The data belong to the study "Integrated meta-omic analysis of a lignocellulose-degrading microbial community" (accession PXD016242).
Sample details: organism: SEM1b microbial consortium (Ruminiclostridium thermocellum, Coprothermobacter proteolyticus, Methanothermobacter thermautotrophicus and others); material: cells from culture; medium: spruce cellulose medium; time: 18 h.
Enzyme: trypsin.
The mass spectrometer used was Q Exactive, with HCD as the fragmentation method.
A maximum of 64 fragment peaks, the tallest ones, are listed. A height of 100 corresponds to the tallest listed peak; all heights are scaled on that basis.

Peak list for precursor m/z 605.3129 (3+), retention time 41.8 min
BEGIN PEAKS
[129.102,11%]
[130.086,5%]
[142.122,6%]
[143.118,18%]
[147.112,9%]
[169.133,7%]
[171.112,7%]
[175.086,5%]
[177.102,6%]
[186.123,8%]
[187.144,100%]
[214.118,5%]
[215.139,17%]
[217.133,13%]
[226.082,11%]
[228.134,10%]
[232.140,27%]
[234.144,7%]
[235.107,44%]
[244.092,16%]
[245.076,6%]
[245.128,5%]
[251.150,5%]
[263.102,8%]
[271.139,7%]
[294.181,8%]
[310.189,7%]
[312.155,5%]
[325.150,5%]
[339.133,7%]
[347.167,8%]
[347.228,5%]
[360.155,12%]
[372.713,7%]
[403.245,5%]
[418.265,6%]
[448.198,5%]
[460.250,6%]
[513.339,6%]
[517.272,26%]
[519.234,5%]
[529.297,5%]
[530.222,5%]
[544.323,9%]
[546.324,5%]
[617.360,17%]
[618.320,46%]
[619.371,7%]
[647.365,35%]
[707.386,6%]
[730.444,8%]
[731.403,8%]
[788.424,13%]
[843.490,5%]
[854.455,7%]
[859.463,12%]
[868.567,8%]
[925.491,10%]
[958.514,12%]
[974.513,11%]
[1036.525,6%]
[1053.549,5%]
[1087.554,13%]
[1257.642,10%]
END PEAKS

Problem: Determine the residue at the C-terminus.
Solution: Lysine, symbol K.

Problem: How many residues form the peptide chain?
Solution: 15 amino acid residues.

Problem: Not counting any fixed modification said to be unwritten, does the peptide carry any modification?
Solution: No modifications to list.

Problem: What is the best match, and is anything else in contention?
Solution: TIENVGFQAFYHLFK
Reliability: very high

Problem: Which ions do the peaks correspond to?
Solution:
y1-H2O 129.10
y1-NH3 130.09
y1 147.11
a2 187.14
b2 215.14
int. NVG 271.14
y2 294.18
int. FYH 448.20
int. AFYH 519.23
y4 544.32
y5 707.39
y6 854.46
y7 925.49
y8-NH3 1036.53
y8 1053.55
y10 1257.64

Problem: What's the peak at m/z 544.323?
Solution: That peak, m/z 544.323, is y4: the last 4 residues (HLFK), charge 1+.

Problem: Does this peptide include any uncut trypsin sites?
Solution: None present.

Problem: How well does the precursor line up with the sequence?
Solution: Computed m/z 605.3139, giving -1.7 ppm error.

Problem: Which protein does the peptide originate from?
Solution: TetR family transcriptional regulator (COPRO5265_1384, B5Y606, Coprothermobacter proteolyticus), residues 286 to 300.